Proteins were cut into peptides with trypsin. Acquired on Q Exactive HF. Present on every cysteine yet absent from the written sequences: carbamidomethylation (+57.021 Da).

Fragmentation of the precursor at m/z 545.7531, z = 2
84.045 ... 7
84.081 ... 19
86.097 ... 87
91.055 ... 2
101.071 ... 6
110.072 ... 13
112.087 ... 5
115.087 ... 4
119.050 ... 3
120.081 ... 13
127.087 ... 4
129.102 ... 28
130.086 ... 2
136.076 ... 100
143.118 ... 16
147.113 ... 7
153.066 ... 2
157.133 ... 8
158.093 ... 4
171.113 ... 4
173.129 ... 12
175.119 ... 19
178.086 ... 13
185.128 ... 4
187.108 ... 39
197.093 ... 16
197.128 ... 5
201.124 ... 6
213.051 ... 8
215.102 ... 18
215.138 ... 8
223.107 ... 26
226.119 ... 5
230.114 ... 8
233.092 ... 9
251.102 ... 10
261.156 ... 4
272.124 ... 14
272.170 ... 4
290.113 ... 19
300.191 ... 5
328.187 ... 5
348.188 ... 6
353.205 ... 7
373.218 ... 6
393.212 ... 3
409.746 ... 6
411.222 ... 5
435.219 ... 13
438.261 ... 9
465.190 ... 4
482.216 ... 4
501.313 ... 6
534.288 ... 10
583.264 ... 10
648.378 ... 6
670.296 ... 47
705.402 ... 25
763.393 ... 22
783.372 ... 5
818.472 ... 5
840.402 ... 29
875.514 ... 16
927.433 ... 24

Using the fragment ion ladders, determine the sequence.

Charge 2+ and m/z 545.7531 put the neutral mass of the precursor at 1089.492 Da.

y ladder (C-terminus first), start = water + proton (19.018):
y1 175.119: +156.101 = R
y3 482.216: +307.097 = a gap that may be C(+57.02) + F (this step gives no order)
y4 583.264: +101.048 = T
y5 670.296: +87.032 = S
y6 783.372: +113.076 = L/I
y7 840.402: +57.030 = G
y8 927.433: +87.031 = S
Step from the last y ion to MH+: 163.07 = Y

Reading, N- to C-terminus: YSGLST[307.097 Da]R (unresolved stretches are given as masses). L is written for L/I.

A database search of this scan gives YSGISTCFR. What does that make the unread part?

C(cam)F accounts for the 307.097 gap (calc. 307.099).
Peptide mass: 1089.491 Da (calculated).

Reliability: near certain, 99%
Peak labels:
ion	m/z
L/I immonium	86.097
R-NH3 immonium	112.087
F immonium	120.081
Y immonium	136.076
internal GI-CO	143.118
y1-NH3	158.093
internal GI	171.113
internal IS-CO	173.129
y1	175.119
internal IS	201.124
a2	223.107
b2-H2O	233.092
b2	251.102
b3-H2O	290.113
y3-NH3	465.190
y3	482.216
y4	583.264
y5	670.296
y6	783.372
y7	840.402
y8	927.433